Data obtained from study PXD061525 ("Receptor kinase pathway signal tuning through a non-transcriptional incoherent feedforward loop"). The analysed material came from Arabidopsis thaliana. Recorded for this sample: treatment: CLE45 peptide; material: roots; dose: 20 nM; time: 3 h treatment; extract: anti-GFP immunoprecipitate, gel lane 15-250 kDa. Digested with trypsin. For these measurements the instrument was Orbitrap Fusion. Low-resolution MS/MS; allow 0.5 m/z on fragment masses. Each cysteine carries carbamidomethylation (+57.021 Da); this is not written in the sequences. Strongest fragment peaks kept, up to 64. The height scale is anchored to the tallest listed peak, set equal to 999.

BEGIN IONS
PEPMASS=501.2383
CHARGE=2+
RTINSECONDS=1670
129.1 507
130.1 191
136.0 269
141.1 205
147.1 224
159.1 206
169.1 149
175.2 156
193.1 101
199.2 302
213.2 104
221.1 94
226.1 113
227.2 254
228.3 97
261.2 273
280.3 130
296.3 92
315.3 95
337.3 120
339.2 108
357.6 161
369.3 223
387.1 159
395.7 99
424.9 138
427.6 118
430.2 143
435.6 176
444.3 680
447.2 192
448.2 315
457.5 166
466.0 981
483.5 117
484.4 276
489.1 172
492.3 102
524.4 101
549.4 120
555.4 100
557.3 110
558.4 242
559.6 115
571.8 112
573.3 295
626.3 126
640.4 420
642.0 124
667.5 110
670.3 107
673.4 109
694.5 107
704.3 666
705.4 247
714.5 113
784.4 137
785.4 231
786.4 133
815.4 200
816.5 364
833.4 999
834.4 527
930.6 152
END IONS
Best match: APEEQWNK
How sure: high
Close rivals: nothing close
Modifications: none; Molecular formula: C44H64N12O15; Calculated mass: 1000.4614 Da; Error: +0.6 ppm; Intensity explained: 41%; Backbone bonds with an ion: 6 of 7; Observed mass: 1000.462 Da; Residues whose order the peaks leave open: E4-Q5
Annotation:
129.1  y1-H2O
141.1  a2
147.1  y1
159.1  imm(W)
169.1  b2
261.2  y2
430.2  y3-NH3
447.2  y3
466.0  y7^2
492.3  precursor-H2O^2
555.4  b5
704.3  y5
705.4  y5 M+1
815.4  y6-H2O
833.4  y6
834.4  y6 M+1